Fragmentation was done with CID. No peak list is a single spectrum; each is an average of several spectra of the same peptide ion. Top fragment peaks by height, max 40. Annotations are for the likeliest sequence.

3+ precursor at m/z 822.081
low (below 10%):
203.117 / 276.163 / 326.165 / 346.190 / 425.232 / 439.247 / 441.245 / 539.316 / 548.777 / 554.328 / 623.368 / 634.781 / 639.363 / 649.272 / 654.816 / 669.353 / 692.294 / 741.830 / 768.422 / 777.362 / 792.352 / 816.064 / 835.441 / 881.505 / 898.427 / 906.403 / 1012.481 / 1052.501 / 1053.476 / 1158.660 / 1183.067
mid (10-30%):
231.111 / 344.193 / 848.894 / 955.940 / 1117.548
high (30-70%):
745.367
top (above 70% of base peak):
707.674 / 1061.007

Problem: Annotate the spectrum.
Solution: 203.117 is a_2, 231.111 is b_2, 276.163 is y_2, 326.165 is int(PLD), 344.193 is b_3, 425.232 is int(PLDV), 439.247 is int(LPLD), 441.245 is b_4, 554.328 is b_5, 634.781 is y_10(2+), 639.363 is int(PLDVIT), 649.272 is y_5, 669.353 is b_6, 692.294 is y_11(2+), 707.674 is y_18(3+), 741.830 is y_12(2+), 745.367 is y_19(3+), 768.422 is b_7, 777.362 is y_6, 792.352 is y_13(2+), 816.064 is precursor-H2O(3+), 848.894 is y_14(2+), 881.505 is b_8, 898.427 is y_15(2+), 906.403 is y_7, 955.940 is y_16(2+), 1012.481 is y_17(2+), 1052.501 is y_18-NH3(2+), 1053.476 is y_8, 1061.007 is y_18(2+), 1117.548 is y_19(2+), 1183.067 is y_20(2+)

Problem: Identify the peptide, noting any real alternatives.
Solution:
- VMLPLDVITVDNTFEKEDETR (0.99)